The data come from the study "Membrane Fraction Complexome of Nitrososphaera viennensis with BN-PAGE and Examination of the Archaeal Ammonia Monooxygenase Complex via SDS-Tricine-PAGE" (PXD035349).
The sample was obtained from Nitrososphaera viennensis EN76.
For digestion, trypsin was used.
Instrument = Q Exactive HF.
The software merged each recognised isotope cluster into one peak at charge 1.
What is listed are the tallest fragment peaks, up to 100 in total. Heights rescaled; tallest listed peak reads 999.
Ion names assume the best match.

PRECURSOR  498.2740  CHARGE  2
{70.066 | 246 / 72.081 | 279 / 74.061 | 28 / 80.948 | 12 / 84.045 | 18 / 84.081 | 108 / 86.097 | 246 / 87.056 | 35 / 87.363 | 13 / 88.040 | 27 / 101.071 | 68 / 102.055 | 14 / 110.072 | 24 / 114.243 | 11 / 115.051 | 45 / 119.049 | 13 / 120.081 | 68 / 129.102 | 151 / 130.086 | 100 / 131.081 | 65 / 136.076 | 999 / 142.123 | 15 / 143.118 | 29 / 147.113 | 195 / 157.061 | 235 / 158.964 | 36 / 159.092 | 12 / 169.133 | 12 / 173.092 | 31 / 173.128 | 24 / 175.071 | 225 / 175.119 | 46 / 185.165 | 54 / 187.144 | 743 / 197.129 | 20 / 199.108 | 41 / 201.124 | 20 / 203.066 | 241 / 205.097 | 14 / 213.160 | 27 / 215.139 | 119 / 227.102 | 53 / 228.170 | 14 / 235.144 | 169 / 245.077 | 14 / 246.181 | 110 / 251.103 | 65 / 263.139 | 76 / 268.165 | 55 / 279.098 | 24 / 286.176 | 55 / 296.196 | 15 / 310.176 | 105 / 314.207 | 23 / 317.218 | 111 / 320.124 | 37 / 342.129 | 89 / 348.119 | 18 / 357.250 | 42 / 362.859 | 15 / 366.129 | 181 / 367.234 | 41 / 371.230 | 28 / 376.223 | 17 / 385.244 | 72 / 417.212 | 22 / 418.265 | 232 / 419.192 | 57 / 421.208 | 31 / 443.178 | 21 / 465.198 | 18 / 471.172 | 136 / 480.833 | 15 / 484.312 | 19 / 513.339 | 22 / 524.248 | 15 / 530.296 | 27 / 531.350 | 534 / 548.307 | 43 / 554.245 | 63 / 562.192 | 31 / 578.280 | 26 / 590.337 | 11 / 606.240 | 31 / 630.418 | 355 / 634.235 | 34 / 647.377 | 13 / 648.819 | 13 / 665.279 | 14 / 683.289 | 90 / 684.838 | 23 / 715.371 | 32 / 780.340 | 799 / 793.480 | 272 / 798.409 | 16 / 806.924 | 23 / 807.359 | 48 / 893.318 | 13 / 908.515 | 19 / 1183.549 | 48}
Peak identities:
72.08,immonium V
84.08,immonium K-NH3
86.10,immonium L/I
129.10,y1-H2O
130.09,y1-NH3
136.08,immonium Y
147.11,y1
201.12,y4-NH3^2
251.10,b2
348.12,b3-H2O
366.13,b3
385.24,int IALS
418.27,y4
465.20,b4
513.34,y5-H2O
531.35,y5
578.28,b5
630.42,y6
908.52,y8
Possible sequences:
- SYN[+0.9840]VIALSK (prob. 99%)
Modified residues: deamidation on N3; Chemical formula: C45H74N10O15; Calculated monoisotopic mass: 994.5335 Da; Error: -0.1 ppm; Bonds covered: 6 of 8; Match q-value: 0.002; Source protein: Large ribosomal subunit protein uL10 (rpl10p, A0A060HH77); Species: Nitrososphaera viennensis; Stretches of unproven order: A6-S8